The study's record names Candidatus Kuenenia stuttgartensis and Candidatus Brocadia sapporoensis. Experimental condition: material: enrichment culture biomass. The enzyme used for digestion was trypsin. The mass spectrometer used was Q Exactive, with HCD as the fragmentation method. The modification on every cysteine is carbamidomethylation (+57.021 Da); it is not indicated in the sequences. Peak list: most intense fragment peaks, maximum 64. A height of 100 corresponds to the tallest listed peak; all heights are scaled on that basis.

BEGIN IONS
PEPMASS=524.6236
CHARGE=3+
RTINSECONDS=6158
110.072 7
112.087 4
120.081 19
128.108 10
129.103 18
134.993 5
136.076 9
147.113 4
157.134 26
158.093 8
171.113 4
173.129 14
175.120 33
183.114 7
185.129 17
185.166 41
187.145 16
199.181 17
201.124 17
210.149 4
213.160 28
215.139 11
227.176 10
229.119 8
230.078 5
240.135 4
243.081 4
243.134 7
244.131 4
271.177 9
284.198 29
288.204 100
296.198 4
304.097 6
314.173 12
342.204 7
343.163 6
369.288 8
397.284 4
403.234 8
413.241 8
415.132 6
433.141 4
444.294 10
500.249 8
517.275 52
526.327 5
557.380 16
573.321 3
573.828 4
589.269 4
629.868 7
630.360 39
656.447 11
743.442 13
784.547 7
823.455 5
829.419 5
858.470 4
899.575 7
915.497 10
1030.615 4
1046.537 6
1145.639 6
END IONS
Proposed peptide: LVAIEMGDLINDLR (0.99)
Error: +6.4 ppm; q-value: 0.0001; Residues the ladder does not order: L1-V2
Marked peaks: immonium R-NH3 = 112.087 | internal AI-CO = 157.134 | y1-NH3 = 158.093 | internal VA = 171.113 | y1 = 175.120 | internal AI = 185.129 | a2 = 185.166 | internal LI-CO = 199.181 | internal DL-CO = 201.124 | b2 = 213.160 | internal IE-CO = 215.139 | internal LI = 227.176 | internal DL = 229.119 | internal ND = 230.078 | internal IE = 243.134 | y2-NH3 = 271.177 | b3 = 284.198 | y2 = 288.204 | internal MGD = 304.097 | internal AIE = 314.173 | internal DLI = 342.204 | internal IND = 343.163 | a4 = 369.288 | b4 = 397.284 | y3 = 403.234 | internal VAIE = 413.241 | internal EMGD = 433.141 | y4-NH3 = 500.249 | y4 = 517.275 | b5 = 526.327 | y5 = 630.360 | y6 = 743.442 | b8 = 829.419 | y7 = 858.470 | y8 = 915.497 | y9 = 1046.537